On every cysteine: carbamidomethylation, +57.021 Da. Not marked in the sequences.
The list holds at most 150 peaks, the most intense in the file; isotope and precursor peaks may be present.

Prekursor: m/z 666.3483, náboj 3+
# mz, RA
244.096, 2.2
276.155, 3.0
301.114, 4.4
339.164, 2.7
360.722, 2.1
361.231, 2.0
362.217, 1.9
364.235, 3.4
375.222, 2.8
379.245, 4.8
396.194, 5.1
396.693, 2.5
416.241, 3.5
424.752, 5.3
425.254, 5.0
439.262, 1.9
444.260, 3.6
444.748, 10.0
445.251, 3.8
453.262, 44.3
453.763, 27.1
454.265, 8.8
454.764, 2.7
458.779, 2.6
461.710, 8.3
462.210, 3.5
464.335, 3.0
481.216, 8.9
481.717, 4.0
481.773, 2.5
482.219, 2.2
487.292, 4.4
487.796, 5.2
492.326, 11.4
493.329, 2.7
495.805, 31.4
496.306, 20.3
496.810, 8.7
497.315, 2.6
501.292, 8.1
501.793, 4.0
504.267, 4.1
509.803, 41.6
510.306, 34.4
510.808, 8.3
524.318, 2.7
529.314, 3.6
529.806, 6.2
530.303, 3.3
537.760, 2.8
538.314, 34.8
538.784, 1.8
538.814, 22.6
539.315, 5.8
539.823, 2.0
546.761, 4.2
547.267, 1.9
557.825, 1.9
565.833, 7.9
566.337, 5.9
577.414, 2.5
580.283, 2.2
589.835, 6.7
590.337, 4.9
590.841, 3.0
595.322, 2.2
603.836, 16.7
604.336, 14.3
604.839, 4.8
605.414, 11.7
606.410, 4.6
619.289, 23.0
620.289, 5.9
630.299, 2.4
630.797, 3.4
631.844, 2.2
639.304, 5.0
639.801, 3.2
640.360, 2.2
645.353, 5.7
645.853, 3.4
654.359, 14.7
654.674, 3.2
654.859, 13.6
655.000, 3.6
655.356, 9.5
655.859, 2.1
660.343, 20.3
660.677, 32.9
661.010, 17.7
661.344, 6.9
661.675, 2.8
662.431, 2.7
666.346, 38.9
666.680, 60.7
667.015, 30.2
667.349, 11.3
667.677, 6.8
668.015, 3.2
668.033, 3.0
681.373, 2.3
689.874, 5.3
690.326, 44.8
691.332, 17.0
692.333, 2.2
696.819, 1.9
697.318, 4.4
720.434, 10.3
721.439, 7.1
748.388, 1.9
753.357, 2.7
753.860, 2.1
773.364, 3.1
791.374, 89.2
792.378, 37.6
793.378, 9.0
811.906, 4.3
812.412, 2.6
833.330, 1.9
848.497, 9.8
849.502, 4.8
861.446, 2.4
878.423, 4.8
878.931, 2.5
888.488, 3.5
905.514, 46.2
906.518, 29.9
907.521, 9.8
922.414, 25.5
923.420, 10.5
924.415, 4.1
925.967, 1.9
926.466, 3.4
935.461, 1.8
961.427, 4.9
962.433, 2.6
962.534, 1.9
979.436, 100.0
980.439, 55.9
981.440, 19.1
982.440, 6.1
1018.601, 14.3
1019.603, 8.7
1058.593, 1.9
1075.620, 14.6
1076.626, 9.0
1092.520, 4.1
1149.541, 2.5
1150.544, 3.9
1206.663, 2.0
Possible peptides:
#1 KIHIIDQGLGMTADEVEK - 99%
Molecular formula: C86H145N23O29S
Monoisotopic mass: 1996.0299 Da
Error: -3.4 ppm
Matched intensity: 89%
Bonds covered: 16 of 17
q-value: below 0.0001
Neutral mass: 1996.023 Da
Order taken from the database: K1-I2
Interpreted peaks: 276.16 = y(2), 301.11 = int. DQG, 360.72 = b(6)^2, 361.23 = b(3)-H2O, 362.22 = b(3)-NH3, 364.24 = int. IHI, 375.22 = y(3), 379.25 = b(3), 396.19 = y(7)^2, 396.69 = y(7)^2 M+1, 416.24 = b(7)-NH3^2, 424.75 = b(7)^2, 425.25 = b(7)^2 M+1, 444.26 = b(8)-H2O^2, 444.75 = b(8)-NH3^2, 445.25 = b(8)-NH3^2 M+1, 453.26 = b(8)^2, 453.76 = b(8)^2 M+1, 454.27 = b(8)^2 M+2, 454.76 = b(8)^2 M+3, 461.71 = y(8)^2, 462.21 = y(8)^2 M+1, 464.34 = a(4), 481.22 = y(9)-H2O^2, 481.72 = y(9)-H2O^2 M+1, 482.22 = y(9)-H2O^2 M+2, 492.33 = b(4), 493.33 = b(4) M+1, 501.29 = b(9)-NH3^2, 501.79 = b(9)-NH3^2 M+1, 504.27 = y(4), 509.80 = b(9)^2, 510.31 = b(9)^2 M+1, 510.81 = b(9)^2 M+2, 529.31 = b(10)-H2O^2, 529.81 = b(10)-NH3^2, 530.30 = b(10)-NH3^2 M+1, 537.76 = y(10)-H2O^2, 538.31 = b(10)^2, 538.81 = b(10)^2 M+1, 539.32 = b(10)^2 M+2, 546.76 = y(10)^2, 547.27 = y(10)^2 M+1, 577.41 = a(5), 595.32 = b(11)-NH3^2, 603.84 = b(11)^2, 604.34 = b(11)^2 M+1, 604.84 = b(11)^2 M+2, 605.41 = b(5), 619.29 = y(5), 620.29 = y(5) M+1, 630.30 = y(12)-H2O^2, 630.80 = y(12)-NH3^2, 639.30 = y(12)^2, 639.80 = y(12)^2 M+1, 645.35 = b(12)-H2O^2, 645.85 = b(12)-H2O^2 M+1, 654.36 = b(12)^2, 654.86 = b(12)^2 M+1, 655.36 = b(12)^2 M+2, 655.86 = b(12)^2 M+3, 660.34 = precursor-H2O^3, 660.68 = precursor-NH3^3, 661.01 = precursor-NH3^3 M+1, 661.34 = precursor-NH3^3 M+2, 661.68 = precursor-NH3^3 M+3, 666.35 = precursor^3, 666.68 = precursor^3 M+1, 667.02 = precursor^3 M+2, 667.35 = precursor^3 M+3, 689.87 = b(13)^2, 690.33 = y(6), 691.33 = y(6) M+1, 692.33 = y(6) M+2, 696.82 = y(13)^2, 720.43 = b(6), 721.44 = b(6) M+1, 753.36 = y(14)^2, 753.86 = y(14)^2 M+1, 773.36 = y(7)-H2O, 791.37 = y(7), 792.38 = y(7) M+1, 793.38 = y(7) M+2, 811.91 = b(15)^2, 812.41 = b(15)^2 M+1, 848.50 = b(7), 849.50 = b(7) M+1, 861.45 = b(16)^2, 878.42 = y(16)^2, 878.93 = y(16)^2 M+1, 888.49 = b(8)-NH3, 905.51 = b(8), 906.52 = b(8) M+1, 907.52 = b(8) M+2, 922.41 = y(8), 923.42 = y(8) M+1, 924.42 = y(8) M+2, 925.97 = b(17)^2, 926.47 = y(17)-NH3^2, 961.43 = y(9)-H2O, 962.43 = y(9)-H2O M+1, 979.44 = y(9), 980.44 = y(9) M+1, 981.44 = y(9) M+2, 982.44 = y(9) M+3, 1018.60 = b(9), 1019.60 = b(9) M+1, 1058.59 = b(10)-NH3, 1075.62 = b(10), 1076.63 = b(10) M+1, 1092.52 = y(10), 1149.54 = y(11), 1206.66 = b(11)

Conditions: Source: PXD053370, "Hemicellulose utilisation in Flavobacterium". organism=Flavobacterium sp. F52. Proteins were proteolysed with trypsin. The mass spectrometer used for acquisition was Orbitrap Fusion.